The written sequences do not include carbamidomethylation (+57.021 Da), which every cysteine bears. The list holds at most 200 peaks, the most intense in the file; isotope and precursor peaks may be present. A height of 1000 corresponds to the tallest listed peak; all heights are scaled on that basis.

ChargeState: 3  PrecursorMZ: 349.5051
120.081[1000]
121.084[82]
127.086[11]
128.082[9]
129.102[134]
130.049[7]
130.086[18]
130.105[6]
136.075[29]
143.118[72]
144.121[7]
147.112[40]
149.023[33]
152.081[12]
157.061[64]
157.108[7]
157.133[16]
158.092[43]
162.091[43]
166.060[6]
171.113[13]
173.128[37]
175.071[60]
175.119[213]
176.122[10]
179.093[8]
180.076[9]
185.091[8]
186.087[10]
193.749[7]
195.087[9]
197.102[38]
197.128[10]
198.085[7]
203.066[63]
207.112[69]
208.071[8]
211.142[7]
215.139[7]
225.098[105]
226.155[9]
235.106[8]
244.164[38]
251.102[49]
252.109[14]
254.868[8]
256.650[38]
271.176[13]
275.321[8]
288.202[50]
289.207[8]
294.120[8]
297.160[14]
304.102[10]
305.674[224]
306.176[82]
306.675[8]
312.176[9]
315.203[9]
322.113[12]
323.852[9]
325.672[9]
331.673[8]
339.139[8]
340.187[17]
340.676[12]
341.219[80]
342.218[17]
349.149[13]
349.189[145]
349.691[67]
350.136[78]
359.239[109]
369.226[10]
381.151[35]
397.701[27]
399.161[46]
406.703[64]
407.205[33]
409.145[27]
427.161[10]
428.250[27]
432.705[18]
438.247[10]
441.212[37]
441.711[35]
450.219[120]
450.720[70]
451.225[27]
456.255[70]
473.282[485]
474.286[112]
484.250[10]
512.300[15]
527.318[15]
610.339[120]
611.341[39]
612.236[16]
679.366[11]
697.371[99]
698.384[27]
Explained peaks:
175.12	y1 +R
288.20	y2 +L
359.24	y3 +A
473.28	y4 +N
610.34	y5 +H
305.67	y5 2+
697.37	y6 +S
406.70	y7 2+ +D
450.22	y8 2+ +S
235.11	b2 +FS
157.11	y1-H2O
158.09	y1-NH3
271.18	y2-NH3
456.26	y4-NH3
297.16	y5-NH3 2+
679.37	y6-H2O
340.19	y6-H2O 2+
340.68	y6-NH3 2+
397.70	y7-H2O 2+
441.21	y8-H2O 2+
207.11	a2
175.07	SD-CO internal
186.09	NA internal
197.10	SH-CO internal
203.07	SD internal
225.10	SH internal
252.11	HN internal
339.14	SHN internal
120.08	F immonium
121.08	F immonium M+1
176.12	y1 M+1
289.21	y2 M+1
306.18	y5 2+ M+1
306.68	y5 2+ M+2
407.21	y7 2+ M+1
441.71	y8-H2O 2+ M+1
450.72	y8 2+ M+1
451.23	y8 2+ M+2
474.29	y4 M+1
611.34	y5 M+1
Suggested sequence: FSDSHNALR (confidence 99%)
Mods: none
Theoretical neutral mass: 1045.4941 Da
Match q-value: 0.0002
From protein: Nuclear pore membrane glycoprotein 210 (NUP210, Q8TEM1)
Taxon: Homo sapiens
Precursor neutral mass: 1045.493 Da

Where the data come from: Sample origin: Homo sapiens. Experimental condition: strain: Flp-In 293 T-REx; material: cells; genotype: BirA*-GR3KR SUMOylation-deficient glucocorticoid receptor (K277,293,703R), tetracycline-inducible; treatment: vehicle (ethanol); time: 6 h; extract: Strep-Tactin biotin pull-down. Proteolysis: trypsin. Recorded with HCD fragmentation (instrument: LTQ Orbitrap Elite).